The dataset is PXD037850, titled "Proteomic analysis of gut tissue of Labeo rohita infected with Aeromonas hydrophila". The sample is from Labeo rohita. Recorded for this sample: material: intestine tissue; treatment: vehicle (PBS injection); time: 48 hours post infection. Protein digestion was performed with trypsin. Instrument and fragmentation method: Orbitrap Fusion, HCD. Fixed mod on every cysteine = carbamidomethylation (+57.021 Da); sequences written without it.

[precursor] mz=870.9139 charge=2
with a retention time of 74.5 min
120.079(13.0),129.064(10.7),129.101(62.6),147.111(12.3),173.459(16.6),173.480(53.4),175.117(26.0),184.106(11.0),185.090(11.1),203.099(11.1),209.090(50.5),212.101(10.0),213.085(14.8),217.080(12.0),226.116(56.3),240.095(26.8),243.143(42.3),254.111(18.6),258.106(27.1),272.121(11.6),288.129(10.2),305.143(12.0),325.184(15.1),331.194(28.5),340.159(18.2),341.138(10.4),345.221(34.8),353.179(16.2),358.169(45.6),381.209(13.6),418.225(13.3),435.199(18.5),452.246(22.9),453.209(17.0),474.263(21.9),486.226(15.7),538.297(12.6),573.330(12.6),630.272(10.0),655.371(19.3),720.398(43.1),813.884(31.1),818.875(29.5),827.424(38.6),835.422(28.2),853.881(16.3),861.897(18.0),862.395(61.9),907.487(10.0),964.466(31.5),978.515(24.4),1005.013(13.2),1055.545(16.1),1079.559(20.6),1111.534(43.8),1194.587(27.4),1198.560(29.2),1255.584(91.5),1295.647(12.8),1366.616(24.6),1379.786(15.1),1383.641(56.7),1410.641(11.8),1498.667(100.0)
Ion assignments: 120.079 (Imm-F) | 175.117 (y1) | 226.116 (b2-NH3) | 243.143 (b2) | 340.159 (b3-H2O) | 341.138 (b3-NH3) | 345.221 (y3) | 358.169 (b3) | 474.263 (y4) | 486.226 (b4) | 573.330 (y5) | 630.272 (b6) | 720.398 (y6) | 813.884 (y14^2) | 835.422 (y7) | 861.897 (precursor-H2O^2) | 862.395 (precursor-NH3^2) | 964.466 (y8) | 1111.534 (y9) | 1198.560 (y10) | 1255.584 (y11) | 1366.616 (y12-NH3) | 1383.641 (y12) | 1498.667 (y13)
Putative peptide: NKDQGSFEDFVEGLR
Probability: 99%
Modified residues: none
Calculated monoisotopic mass: 1739.8115 Da
Error: +1.0 ppm
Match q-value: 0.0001
Taxon: Labeo rohita
Measured neutral mass: 1739.813 Da
Residues the ladder does not order: G13-L14